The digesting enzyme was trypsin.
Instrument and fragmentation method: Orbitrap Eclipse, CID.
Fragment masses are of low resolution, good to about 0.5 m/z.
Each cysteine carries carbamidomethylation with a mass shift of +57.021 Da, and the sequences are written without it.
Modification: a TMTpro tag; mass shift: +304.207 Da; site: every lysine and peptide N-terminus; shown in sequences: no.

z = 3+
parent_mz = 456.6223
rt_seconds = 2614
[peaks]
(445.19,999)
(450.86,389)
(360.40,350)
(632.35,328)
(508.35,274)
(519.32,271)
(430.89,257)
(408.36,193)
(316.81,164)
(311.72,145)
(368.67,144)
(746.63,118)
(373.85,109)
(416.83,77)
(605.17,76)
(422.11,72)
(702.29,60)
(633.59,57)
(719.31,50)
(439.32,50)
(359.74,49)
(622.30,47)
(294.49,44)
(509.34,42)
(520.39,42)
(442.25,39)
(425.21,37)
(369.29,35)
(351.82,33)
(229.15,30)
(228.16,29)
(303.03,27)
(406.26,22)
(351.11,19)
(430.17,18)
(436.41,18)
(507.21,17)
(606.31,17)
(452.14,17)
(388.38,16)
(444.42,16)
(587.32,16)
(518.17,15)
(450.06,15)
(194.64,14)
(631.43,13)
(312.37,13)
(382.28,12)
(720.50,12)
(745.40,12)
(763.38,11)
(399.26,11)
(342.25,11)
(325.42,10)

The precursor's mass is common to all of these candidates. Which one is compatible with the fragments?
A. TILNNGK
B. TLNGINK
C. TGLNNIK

TILNNGK, listed as A.

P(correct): 99%
Assigned peaks:
ion	m/z
y2	508.35
y3	622.30
y3^2+	311.72
y4^2+	368.67
y5^2+	425.21
b1	406.26
b2	519.32
b3	632.35
b3^2+	316.81
b4^2+	373.85
b5^2+	430.89
y4-NH3	719.31
parent-H2O^3+	450.86
y2 isotope	509.34
b2 isotope	520.39
y4-NH3 isotope	720.50